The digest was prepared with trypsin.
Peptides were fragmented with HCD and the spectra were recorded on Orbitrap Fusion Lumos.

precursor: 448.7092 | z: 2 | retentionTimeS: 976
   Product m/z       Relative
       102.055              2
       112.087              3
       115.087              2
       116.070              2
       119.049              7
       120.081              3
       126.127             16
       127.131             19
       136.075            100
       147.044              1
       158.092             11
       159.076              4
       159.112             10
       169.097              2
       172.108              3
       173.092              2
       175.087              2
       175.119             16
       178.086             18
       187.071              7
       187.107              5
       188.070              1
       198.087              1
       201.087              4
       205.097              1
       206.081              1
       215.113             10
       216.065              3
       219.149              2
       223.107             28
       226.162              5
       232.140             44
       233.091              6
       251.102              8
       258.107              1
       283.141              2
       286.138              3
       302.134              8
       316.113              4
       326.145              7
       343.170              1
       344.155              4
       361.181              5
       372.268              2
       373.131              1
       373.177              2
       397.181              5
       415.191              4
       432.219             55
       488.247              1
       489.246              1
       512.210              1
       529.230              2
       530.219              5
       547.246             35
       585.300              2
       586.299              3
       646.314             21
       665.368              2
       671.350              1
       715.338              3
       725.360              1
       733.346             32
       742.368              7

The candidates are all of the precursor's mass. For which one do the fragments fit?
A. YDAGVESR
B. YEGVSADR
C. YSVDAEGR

C, YSVDAEGR. Totals of matched b and y ions: 2 for A, 3 for B and 8 for C.

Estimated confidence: 0.99
Matched peaks: immonium E = 102.055 | immonium R-NH3 = 112.087 | immonium Y = 136.075 | y(1)-NH3 = 158.092 | int(DA-CO) = 159.076 | int(SV-CO) = 159.112 | int(SV-H2O) = 169.097 | int(AE-CO) = 173.092 | y(1) = 175.119 | int(DA) = 187.071 | int(SV) = 187.107 | int(AE) = 201.087 | y(2)-NH3 = 215.113 | a(2) = 223.107 | y(2) = 232.140 | b(2)-H2O = 233.091 | b(2) = 251.102 | int(AEG) = 258.107 | int(VDA) = 286.138 | int(SVD) = 302.134 | int(DAE) = 316.113 | y(3)-H2O = 343.170 | y(3)-NH3 = 344.155 | y(3) = 361.181 | y(4)-NH3 = 415.191 | y(4) = 432.219 | y(5)-H2O = 529.230 | y(5)-NH3 = 530.219 | y(5) = 547.246 | y(6) = 646.314 | y(7)-H2O = 715.338 | y(7) = 733.346